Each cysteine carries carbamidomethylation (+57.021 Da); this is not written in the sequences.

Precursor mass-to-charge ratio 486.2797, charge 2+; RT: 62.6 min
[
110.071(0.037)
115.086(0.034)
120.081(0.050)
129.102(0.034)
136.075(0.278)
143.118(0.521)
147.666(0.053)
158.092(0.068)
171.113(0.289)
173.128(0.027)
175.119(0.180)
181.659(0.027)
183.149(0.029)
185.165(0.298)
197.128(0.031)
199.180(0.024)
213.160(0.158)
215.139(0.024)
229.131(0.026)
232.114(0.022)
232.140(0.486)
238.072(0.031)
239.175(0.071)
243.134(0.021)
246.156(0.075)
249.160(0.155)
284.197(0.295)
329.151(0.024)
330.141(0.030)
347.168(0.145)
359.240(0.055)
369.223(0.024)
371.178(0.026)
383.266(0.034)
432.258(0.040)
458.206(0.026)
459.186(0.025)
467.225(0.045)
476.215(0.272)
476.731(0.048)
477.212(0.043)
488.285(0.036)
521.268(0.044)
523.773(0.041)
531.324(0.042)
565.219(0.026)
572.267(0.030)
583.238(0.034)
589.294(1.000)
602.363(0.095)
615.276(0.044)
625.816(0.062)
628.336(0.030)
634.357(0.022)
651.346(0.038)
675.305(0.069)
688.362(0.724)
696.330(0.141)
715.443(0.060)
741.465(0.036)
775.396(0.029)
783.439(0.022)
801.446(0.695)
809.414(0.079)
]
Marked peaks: 175.119: y1 +R, 232.140: y2 +G, 347.168: y3 +D, 589.294: y5 +LE, 688.362: y6 +V, 801.446: y7 +L, 171.113: b2 +AV, 284.197: b3 +L, 383.266: b4 +V, 158.092: y1-NH3, 330.141: y3-NH3, 459.186: y4-NH3, 572.267: y5-NH3, 783.439: y7-H2O, 143.118: a2, 185.165: internal VL-CO, 213.160: internal VL, 215.139: internal LE-CO, 243.134: internal LE
Sequence: AVLVLEDGR
Match confidence: confident, 99%
Share of listed intensity explained: 67%; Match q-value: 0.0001; Protein match: Carbamoyl phosphate synthase small chain (carA, P9WPK5); Precursor neutral mass: 970.545 Da

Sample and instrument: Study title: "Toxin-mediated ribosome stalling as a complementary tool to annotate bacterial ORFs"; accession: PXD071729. Taxon: Mycobacterium tuberculosis H37Rv. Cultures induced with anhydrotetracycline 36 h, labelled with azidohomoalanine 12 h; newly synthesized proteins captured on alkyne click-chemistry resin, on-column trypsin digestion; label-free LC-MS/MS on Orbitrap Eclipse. Enzyme: trypsin. These spectra were measured on Orbitrap Eclipse.